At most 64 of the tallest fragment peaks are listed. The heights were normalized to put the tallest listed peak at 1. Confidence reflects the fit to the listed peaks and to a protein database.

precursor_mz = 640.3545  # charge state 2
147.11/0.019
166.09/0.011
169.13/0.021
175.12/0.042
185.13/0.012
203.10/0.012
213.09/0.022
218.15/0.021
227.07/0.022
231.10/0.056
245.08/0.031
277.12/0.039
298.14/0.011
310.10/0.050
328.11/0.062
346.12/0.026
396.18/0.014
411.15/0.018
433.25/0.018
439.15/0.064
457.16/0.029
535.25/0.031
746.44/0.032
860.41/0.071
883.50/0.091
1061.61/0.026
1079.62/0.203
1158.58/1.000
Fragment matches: 147.11: y1, 218.15: y2, 746.44: y8, 883.50: y9, 1079.62: y11, 298.14: b3, 433.25: y9-H2O 2+, 1061.61: y11-H2O
Likeliest peptide: AEPVHTAASVVAK (confidence 0.99)
Calculated monoisotopic mass: 1278.6932 Da | Error: +1.0 ppm | Backbone bonds with an ion: 6 of 12 | Protein match: Mitogen-activated protein kinase 7 (Mapk7, Q9WVS8) | Species: Mus musculus | Stretches of unproven order: A1-E2, T6-V11

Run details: The analysed material came from Mus musculus. Digested with trypsin. Instrument | Q Exactive HF. Multiply charged fragments may be listed at their singly charged m/z, since the data were charge-deconvoluted.